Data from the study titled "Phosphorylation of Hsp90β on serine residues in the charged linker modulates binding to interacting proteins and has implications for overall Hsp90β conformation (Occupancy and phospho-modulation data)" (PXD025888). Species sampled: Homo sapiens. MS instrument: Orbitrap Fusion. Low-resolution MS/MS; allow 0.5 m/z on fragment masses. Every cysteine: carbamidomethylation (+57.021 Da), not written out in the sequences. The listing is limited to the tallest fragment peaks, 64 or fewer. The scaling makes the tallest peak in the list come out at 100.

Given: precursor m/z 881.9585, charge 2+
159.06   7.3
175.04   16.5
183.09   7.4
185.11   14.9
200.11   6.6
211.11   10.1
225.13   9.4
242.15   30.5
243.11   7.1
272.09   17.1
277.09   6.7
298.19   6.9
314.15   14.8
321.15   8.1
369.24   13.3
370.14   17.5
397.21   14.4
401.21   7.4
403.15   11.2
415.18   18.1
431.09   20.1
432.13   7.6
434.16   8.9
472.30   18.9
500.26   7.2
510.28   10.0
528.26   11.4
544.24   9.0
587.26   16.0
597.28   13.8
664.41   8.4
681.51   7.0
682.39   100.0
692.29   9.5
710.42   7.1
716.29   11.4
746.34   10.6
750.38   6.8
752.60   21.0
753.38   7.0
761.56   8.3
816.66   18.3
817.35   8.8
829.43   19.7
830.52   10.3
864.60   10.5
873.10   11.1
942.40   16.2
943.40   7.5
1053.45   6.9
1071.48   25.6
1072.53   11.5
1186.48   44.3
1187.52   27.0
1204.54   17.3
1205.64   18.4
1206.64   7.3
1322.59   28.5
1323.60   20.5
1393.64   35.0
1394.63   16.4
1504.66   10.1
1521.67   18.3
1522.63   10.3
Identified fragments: 185.11 y1 +R[+10.0083], 272.09 y2 +S, 401.21 y3 +E, 587.26 y4 +W, 716.29 y5 +E, 829.43 y6 +L, 942.40 y7 +I, 1071.48 y8 +E, 1186.48 y9 +D, 1322.59 y10 +K[+8.0142], 1393.64 y11 +A, 1521.67 y12 +Q, 761.56 y12++, 242.15 b2 +LQ, 370.14 b3 +Q, 692.29 b6 +AK[+8.0142]D, 746.34 b12++, 1053.45 y8-H2O, 1504.66 y12-NH3, 225.13 b2-NH3, 664.41 a6, 873.10 p-H2O++, 159.06 W immonium, 830.52 y6 isotope, 943.40 y7 isotope, 1072.53 y8 isotope, 1187.52 y9 isotope, 1323.60 y10 isotope, 1394.63 y11 isotope, 1522.63 y12 isotope
Assignment: LQQAK[+8.0142]DEILEWESR[+10.0083]
Chance of being right: 0.99
Chemical formula: C64[13C]12H121N15[15N]6O26; Calculated monoisotopic mass: 1761.9016 Da; Precursor error: +0.5 ppm; Bond coverage: 12 of 13; From protein: Sorting nexin-1 (SNX1, Q13596); Residues the ladder does not order: L1-Q2